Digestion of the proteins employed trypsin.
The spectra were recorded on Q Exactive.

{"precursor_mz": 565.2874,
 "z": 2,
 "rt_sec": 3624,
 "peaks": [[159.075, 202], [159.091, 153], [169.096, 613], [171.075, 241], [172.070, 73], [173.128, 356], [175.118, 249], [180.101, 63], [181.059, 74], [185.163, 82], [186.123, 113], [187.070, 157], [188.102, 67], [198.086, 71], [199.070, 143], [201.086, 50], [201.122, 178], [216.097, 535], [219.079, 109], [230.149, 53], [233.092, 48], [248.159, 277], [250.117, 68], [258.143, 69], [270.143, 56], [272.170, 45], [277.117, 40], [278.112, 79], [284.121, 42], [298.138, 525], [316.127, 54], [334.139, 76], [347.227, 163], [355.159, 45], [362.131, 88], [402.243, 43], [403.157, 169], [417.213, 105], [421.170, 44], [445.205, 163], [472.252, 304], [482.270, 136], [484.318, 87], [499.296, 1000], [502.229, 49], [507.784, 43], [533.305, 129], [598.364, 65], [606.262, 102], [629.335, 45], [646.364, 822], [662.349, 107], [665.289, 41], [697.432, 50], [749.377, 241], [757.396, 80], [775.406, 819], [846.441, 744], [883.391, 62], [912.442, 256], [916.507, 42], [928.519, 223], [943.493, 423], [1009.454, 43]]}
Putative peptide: GEPAEFPLNR (0.99)
Mods: none | Elemental formula: C50H76N14O16 | Calculated monoisotopic mass: 1128.5564 Da | Intensity explained: 56% | Precursor neutral mass: 1128.560 Da
Labelled peaks: {"y4+": 499.30, "y5+": 646.36, "y6+": 775.41, "y7+": 846.44, "int(PA)": 169.10, "int(EPA)": 298.14, "y8+": 943.49, "y8++": 472.25, "y1+": 175.12, "a2+": 159.08, "int(PAEF)": 445.21, "b2+": 187.07, "y4-NH3+": 482.27, "y6-H2O+": 757.40, "int(AE)": 201.09, "b4+": 355.16, "y5-NH3+": 629.34, "y3+": 402.24, "b3+": 284.12, "int(EF)": 277.12}